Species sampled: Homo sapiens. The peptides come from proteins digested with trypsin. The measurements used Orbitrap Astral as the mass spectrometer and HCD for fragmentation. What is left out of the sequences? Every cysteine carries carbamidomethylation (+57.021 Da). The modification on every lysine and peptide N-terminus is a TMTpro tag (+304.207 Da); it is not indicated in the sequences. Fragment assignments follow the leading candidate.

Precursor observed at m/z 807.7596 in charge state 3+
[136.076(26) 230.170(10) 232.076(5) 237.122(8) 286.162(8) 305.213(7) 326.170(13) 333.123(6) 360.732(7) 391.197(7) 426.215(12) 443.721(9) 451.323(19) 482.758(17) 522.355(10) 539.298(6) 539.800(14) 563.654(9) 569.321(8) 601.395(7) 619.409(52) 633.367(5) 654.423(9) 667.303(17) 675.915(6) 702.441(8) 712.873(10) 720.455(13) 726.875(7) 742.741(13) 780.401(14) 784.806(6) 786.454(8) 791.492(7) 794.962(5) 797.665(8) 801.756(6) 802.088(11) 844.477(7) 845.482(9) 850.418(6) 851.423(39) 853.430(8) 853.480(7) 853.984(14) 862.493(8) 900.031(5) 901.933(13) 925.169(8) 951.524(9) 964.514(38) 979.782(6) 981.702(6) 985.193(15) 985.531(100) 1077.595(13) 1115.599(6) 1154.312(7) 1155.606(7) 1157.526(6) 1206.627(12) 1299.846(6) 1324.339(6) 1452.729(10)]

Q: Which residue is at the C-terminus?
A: Lysine, K.

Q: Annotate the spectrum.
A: 451.32 y1+ | 522.36 y2+ | 619.41 y3+ | 720.46 y4+ | 360.73 y4++ | 791.49 y5+ | 951.52 y6+ | 667.30 b3+ | 851.42 b5+ | 964.51 b6+ | 1077.60 b7+ | 1206.63 b8+ | 601.40 y3-H2O+ | 702.44 y4-H2O+ | 1452.73 b10-H2O+ | 801.76 precursor-H2O+++ | 802.09 precursor-NH3+++ | 333.12 internal CAT | 136.08 immonium Y | 305.21 cleaved tag

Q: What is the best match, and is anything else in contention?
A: SCDLALLETYCATPAK (high, 99%)